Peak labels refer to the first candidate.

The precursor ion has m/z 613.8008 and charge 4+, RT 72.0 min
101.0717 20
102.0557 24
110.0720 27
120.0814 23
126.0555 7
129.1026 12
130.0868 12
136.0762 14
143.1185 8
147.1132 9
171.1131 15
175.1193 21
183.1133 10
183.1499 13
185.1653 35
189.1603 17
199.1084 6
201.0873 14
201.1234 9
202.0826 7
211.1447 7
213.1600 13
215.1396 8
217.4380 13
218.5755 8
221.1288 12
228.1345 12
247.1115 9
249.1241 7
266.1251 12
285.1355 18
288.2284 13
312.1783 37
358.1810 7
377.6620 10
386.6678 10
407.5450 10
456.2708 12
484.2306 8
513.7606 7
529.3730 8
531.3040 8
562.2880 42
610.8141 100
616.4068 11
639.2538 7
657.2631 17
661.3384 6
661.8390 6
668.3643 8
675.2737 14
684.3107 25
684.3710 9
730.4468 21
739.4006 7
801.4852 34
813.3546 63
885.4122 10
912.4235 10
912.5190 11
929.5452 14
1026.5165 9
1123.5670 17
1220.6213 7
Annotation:
mz,ion
175.1193,y_1+
531.3040,y_4+
668.3643,y_5+
739.4006,y_6+
1026.5165,y_9+
513.7606,y_9++
1123.5670,y_10+
562.2880,y_10++
1220.6213,y_11+
610.8141,y_11++
407.5450,y_11+++
661.3384,y_12++
285.1355,b_2+
675.2737,b_6+
386.6678,b_7++
885.4122,b_8+
657.2631,b_6-H2O+
377.6620,b_7-H2O++
358.1810,internal-PLM(+15.99)
102.0557,imm. E
110.0720,imm. H
120.0814,imm. F
661.8390,y_12++ 13C
Best candidate: FHDTSSPLM(+15.99)VTPPSAEAHWAVR - 0.99
Modified residues: oxidation on M9
Formula: C109H162N30O33S
Theoretical neutral mass: 2451.1641 Da
Share of listed intensity explained: 41%
Bond coverage: 12 of 21
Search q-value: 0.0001
Taxon: Homo sapiens
Order taken from the database: F1-H2, D3-S6, M9-V10, S14-E16, W19-V21

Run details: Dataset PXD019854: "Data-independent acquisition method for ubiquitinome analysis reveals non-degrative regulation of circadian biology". Organism(s): Homo sapiens. The peptides result from digestion with trypsin. Spectra from Q Exactive, fragmentation method HCD.